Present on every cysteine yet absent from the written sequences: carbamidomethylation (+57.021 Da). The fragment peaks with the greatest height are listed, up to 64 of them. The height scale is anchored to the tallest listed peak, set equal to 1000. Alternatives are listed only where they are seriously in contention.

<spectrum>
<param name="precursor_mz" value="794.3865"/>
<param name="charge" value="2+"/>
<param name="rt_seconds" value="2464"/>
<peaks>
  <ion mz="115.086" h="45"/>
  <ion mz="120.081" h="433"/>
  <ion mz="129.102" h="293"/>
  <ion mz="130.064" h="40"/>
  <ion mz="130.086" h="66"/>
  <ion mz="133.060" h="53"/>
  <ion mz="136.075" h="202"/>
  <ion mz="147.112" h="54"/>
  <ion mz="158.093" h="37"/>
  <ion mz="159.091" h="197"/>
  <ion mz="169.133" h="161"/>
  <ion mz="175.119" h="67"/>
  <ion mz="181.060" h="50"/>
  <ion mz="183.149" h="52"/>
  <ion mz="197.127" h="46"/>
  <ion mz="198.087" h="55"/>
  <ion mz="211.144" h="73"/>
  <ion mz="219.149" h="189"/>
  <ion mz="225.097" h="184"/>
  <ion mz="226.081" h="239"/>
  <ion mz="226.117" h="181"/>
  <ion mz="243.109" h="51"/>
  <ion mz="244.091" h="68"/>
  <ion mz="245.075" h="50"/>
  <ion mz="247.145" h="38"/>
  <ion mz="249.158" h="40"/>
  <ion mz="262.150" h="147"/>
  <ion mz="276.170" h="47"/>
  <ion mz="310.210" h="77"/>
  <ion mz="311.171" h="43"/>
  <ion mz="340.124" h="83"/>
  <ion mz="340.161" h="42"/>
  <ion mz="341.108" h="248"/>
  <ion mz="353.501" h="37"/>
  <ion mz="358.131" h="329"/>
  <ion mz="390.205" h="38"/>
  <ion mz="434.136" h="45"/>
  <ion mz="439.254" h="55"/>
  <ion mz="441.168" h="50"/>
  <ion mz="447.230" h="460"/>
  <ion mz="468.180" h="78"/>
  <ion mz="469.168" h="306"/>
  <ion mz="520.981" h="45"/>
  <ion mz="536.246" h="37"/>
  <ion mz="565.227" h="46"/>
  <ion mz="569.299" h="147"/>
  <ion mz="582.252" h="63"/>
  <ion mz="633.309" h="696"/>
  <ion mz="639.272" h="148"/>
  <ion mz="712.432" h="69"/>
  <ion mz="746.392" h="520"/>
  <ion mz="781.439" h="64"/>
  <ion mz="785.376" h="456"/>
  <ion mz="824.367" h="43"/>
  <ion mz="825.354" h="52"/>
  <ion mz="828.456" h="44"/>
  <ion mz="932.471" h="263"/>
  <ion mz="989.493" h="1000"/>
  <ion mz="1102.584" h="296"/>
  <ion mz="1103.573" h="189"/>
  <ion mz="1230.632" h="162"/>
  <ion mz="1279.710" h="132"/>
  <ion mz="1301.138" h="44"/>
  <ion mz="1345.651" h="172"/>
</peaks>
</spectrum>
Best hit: QNDQLGWLWGQSR
Match confidence: 0.99
Mass error: -0.3 ppm
Protein's organism: Homo sapiens
Observed mass: 1586.758 Da
Interpreted peaks: 158.093 (y1-NH3), 159.091 (imm(W)), 175.119 (y1), 225.097 (b2-H2O), 226.081 (b2-NH3), 243.109 (b2), 244.091 (DQ internal), 262.150 (y2), 340.124 (b3-H2O), 341.108 (b3-NH3), 358.131 (b3), 390.205 (y3), 447.230 (y4), 468.180 (b4-H2O), 469.168 (b4-NH3), 582.252 (b5-NH3), 633.309 (y5), 639.272 (b6-NH3), 746.392 (y6), 785.376 (precursor-H2O++), 824.367 (b7-H2O), 825.354 (b7-NH3), 932.471 (y7), 989.493 (y8), 1102.584 (y9), 1230.632 (y10), 1345.651 (y11)

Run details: The sample was obtained from Homo sapiens. Sample conditions: material: urine; clinical group: healthy; extract: protein fraction (ultrafiltration retentate, digested); fraction: fraction 6; method: LC-MS/MS, Q Exactive. MS2 fragmentation method: HCD.